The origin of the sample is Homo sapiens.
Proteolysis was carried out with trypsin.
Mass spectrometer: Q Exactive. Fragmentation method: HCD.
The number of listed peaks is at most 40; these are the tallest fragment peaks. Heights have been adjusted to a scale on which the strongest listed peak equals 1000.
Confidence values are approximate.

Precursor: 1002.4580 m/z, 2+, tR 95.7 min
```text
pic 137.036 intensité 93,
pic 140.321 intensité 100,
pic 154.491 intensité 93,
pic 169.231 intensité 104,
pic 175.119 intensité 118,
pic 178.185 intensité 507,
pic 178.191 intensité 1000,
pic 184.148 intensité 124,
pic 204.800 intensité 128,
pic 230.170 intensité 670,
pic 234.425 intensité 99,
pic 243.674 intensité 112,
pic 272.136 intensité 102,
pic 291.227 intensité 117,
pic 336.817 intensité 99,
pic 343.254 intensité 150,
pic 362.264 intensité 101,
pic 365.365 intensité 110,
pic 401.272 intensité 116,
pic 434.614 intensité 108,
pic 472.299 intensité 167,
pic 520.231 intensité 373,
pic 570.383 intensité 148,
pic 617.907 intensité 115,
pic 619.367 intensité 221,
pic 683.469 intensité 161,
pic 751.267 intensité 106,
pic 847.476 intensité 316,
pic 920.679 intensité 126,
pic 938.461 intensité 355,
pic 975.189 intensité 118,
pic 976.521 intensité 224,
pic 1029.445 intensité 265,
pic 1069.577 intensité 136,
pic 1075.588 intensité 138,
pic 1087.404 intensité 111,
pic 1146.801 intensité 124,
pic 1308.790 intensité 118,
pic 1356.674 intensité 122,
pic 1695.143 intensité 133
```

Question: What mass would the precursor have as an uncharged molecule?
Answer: The neutral mass is 2002.901 Da, from (m/z − 1.00728) × 2.

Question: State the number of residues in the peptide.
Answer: Residues: 14.

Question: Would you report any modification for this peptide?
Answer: Yes, modified as follows: a TMT 6/10/11-plex tag on the N-terminus, oxidation on M8, oxidation on M9 and carbamidomethylation on C12.

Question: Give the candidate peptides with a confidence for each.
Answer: [TMT6plex]-IEFLDEVM[Oxidation]M[Oxidation]DAC[Carbamidomethyl]NR
Match confidence: 99%

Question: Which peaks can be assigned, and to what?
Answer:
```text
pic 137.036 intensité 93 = unknown,
pic 140.321 intensité 100 = unknown,
pic 154.491 intensité 93 = unknown,
pic 169.231 intensité 104 = unknown,
pic 175.119 intensité 118 = y1,
pic 178.185 intensité 507 = unknown,
pic 178.191 intensité 1000 = unknown,
pic 184.148 intensité 124 = unknown,
pic 204.800 intensité 128 = unknown,
pic 230.170 intensité 670 = intact tag,
pic 234.425 intensité 99 = unknown,
pic 243.674 intensité 112 = unknown,
pic 272.136 intensité 102 = y2-NH3,
pic 291.227 intensité 117 = unknown,
pic 336.817 intensité 99 = unknown,
pic 343.254 intensité 150 = b1,
pic 362.264 intensité 101 = unknown,
pic 365.365 intensité 110 = unknown,
pic 401.272 intensité 116 = unknown,
pic 434.614 intensité 108 = unknown,
pic 472.299 intensité 167 = b2,
pic 520.231 intensité 373 = y4,
pic 570.383 intensité 148 = unknown,
pic 617.907 intensité 115 = unknown,
pic 619.367 intensité 221 = b3,
pic 683.469 intensité 161 = unknown,
pic 751.267 intensité 106 = unknown,
pic 847.476 intensité 316 = b5,
pic 920.679 intensité 126 = unknown,
pic 938.461 intensité 355 = unknown,
pic 975.189 intensité 118 = unknown,
pic 976.521 intensité 224 = b6,
pic 1029.445 intensité 265 = unknown,
pic 1069.577 intensité 136 = unknown,
pic 1075.588 intensité 138 = b7,
pic 1087.404 intensité 111 = unknown,
pic 1146.801 intensité 124 = unknown,
pic 1308.790 intensité 118 = unknown,
pic 1356.674 intensité 122 = unknown,
pic 1695.143 intensité 133 = unknown
```

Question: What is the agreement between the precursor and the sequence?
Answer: Expected m/z 1002.4573; deviation +0.7 ppm.

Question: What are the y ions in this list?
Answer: y1 and y4.